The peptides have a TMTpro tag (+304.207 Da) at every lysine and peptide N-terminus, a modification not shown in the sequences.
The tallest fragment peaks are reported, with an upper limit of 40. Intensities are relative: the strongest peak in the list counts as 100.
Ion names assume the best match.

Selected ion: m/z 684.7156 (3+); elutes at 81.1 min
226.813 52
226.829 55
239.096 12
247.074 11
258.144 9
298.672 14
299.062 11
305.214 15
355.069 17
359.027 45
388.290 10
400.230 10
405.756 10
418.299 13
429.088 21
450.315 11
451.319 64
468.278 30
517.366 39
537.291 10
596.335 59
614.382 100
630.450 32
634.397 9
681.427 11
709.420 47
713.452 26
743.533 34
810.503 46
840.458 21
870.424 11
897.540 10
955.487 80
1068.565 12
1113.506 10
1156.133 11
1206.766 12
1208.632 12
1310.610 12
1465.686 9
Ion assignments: y2 = 614.382, b5 = 955.487, y1 = 451.319, b2 = 596.335, b3 = 709.420, y4 = 810.503, b1 = 468.278, y3 = 713.452, b4 = 840.458, intact tag = 305.214, b6 = 1068.565, int MD = 247.074, a3 = 681.427, y4^2+ = 405.756, y5 = 897.540
Top hit: YQLMDLSSPVYK
ID confidence: near certain
Competing matches: n/a
Mods: only the fixed ones
Chemical formula: C82[13C]14H152N16[15N]4O26S
Precursor mass error: -0.4 ppm
Bonds covered: 11 of 11
Taxon: Bdellovibrio bacteriovorus
Order not shown by the fragments: none

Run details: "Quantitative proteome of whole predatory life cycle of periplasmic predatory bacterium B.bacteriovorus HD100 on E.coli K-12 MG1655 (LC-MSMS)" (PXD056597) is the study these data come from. The analysed material came from Bdellovibrio bacteriovorus HD100. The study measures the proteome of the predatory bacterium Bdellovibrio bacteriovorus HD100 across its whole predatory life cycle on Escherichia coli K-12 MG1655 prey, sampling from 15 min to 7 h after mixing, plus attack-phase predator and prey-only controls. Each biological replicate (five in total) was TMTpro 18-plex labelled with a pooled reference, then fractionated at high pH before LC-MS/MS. Recorded for this sample: strain: HD100 and K-12 MG1655; material: cell pellet; genotype: wild type; medium: Ca/HEPES buffer. The digest was prepared with trypsin. MS used: Orbitrap Fusion Lumos.